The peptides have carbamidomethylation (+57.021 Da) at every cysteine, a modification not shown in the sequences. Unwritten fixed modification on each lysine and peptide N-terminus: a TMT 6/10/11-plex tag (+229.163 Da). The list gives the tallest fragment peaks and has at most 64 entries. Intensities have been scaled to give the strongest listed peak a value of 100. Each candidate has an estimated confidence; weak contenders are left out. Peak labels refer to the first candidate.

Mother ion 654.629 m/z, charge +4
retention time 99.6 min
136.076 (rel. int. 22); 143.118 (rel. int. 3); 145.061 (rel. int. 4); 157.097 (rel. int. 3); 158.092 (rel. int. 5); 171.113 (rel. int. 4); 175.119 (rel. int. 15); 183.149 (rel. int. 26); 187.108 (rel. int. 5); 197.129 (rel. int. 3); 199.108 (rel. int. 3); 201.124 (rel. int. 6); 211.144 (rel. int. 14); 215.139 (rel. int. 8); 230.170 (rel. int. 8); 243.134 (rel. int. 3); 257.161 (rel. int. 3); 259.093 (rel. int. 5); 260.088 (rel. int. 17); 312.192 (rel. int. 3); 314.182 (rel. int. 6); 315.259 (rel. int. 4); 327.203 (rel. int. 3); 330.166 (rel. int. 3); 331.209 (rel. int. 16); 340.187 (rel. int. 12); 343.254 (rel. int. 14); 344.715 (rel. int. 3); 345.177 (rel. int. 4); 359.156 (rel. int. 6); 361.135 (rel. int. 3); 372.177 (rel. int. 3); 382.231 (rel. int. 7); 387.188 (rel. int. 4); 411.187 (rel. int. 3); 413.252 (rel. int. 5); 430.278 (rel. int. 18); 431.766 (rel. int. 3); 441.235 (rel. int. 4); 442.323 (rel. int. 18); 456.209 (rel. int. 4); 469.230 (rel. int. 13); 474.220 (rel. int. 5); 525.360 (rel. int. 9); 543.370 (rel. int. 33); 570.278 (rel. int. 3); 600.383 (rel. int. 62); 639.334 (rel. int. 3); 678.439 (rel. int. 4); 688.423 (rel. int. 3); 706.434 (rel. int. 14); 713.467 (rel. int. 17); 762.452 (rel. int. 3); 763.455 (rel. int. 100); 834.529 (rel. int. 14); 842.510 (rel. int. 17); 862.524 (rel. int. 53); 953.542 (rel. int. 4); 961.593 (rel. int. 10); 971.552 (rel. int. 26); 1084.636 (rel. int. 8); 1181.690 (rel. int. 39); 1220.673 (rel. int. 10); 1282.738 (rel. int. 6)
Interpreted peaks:
175.119  y1
331.209  y3
430.278  y4
600.383  y6
713.467  y7
842.510  y8
971.552  y9
1084.636  y10
1181.690  y11
1282.738  y12
343.254  b1
442.323  b2
543.370  b3
706.434  b4
763.455  b5
862.524  b6
961.593  b7
1220.673  b10
158.092  y1-NH3
257.161  y2-NH3
314.182  y3-NH3
413.252  y4-NH3
953.542  y9-H2O
525.360  b3-H2O
688.423  b4-H2O
315.259  a1
678.439  a4
834.529  a6
143.118  IG-CO internal
145.061  SG internal
157.097  GV internal
171.113  IG internal
183.149  PI-CO internal
187.108  VS internal
197.129  IT-H2O internal
199.108  TP internal
201.124  VT internal
211.144  PI internal
215.139  IT internal
243.134  IE internal
259.093  EE internal
260.088  SGD internal
312.192  ITP internal
327.203  GIVG internal
330.166  DIT internal
340.187  PIE internal
359.156  VSGD internal
372.177  IEE internal
387.188  GDIT internal
441.235  TPIE internal
469.230  PIEE internal
639.334  PIEEIG internal
136.076  immonium Y
230.170  cleaved tag
Candidate peptides:
  LVTYGVVSGDITPIEEIGIVGVR - 99%
Modified residues: only the fixed ones | Elemental formula: C116[13C]4H200N27[15N]O36 | Calculated monoisotopic mass: 2614.4785 Da | Share of listed intensity explained: 95% | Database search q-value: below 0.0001 | Protein's organism: Synechococcus sp. | Order not fixed by the main ion series: S8-D10, G18-I19, G21-V22

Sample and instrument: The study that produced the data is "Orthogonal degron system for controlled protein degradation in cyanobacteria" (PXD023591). Derived from Synechococcus elongatus PCC 7942 = FACHB-805. Sample conditions: strain: PCC 7942; method: TMT labelling, nanoLC-MS/MS Q Exactive HF-X, HCD DDA; mixed conditions: uninduced, 2 h induced, 4 h induced degron system (3 replicates each). Peptides were produced with trypsin as the protease.